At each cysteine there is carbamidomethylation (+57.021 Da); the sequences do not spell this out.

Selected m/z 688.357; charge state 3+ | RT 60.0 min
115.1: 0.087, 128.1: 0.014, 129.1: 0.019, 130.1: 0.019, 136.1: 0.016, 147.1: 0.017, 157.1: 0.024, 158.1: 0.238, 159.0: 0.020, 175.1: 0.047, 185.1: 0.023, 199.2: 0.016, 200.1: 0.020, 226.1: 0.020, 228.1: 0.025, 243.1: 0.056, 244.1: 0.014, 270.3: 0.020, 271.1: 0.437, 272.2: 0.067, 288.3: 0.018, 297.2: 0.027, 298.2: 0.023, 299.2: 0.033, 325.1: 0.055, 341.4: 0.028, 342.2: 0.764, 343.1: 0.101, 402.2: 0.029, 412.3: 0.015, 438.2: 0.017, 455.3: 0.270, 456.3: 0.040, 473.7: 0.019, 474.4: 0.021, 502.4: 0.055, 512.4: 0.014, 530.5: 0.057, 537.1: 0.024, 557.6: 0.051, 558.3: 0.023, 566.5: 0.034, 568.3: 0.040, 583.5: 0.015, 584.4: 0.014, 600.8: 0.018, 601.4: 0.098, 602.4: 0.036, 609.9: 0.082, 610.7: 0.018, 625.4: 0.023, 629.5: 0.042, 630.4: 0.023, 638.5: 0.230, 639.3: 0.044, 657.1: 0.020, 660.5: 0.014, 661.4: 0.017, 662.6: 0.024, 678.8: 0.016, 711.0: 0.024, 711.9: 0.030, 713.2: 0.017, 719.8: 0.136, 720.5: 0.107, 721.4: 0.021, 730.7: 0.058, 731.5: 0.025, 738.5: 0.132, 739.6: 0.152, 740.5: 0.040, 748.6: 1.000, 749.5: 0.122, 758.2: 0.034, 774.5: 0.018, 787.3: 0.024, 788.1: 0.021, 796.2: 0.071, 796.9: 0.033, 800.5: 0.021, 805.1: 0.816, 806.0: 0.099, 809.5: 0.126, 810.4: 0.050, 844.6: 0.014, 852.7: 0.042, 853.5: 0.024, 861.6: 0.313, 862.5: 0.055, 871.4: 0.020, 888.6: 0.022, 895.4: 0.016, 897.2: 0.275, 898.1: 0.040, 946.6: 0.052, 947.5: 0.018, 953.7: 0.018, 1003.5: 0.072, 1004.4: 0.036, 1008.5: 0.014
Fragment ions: 175.1: y1, 402.2: y3, 530.5: y4, 601.4: y5, 738.5: y6, 809.5: y7, 946.6: y8, 1003.5: y9, 502.4: y9 2+, 566.5: y10 2+, 609.9: y11 2+, 638.5: y12 2+, 719.8: y13 2+, 748.6: y14 2+, 805.1: y15 2+, 861.6: y16 2+, 897.2: y17 2+, 158.1: b1, 271.1: b2, 342.2: b3, 455.3: b4, 568.3: b5, 625.4: b6, 157.1: y1-H2O, 739.6: y14-H2O 2+, 243.1: a2, 456.3: b4 isotope, 602.4: y5 isotope, 810.4: y7 isotope, 947.5: y8 isotope, 1004.4: y9 isotope
Sequence: [Carbamyl]-NIAILGYGSQGHAHAQNLR, probability 90%
Elemental formula: C88H139N31O27
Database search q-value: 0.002
From protein: Ketol-acid reductoisomerase (ilvC, A0ABU5LRT0)
Residues: 18-36
Measured neutral mass: 2062.049 Da
Residues whose order the peaks leave open: N17-L18

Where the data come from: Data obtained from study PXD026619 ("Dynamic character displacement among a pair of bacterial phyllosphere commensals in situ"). The study covers Rhizobium sp. Leaf68 and Sphingomonas sp. Leaf257. Proteins were digested with trypsin. Instrument: Orbitrap Fusion, HCD. MS2 resolution: low (0.5 m/z tolerance).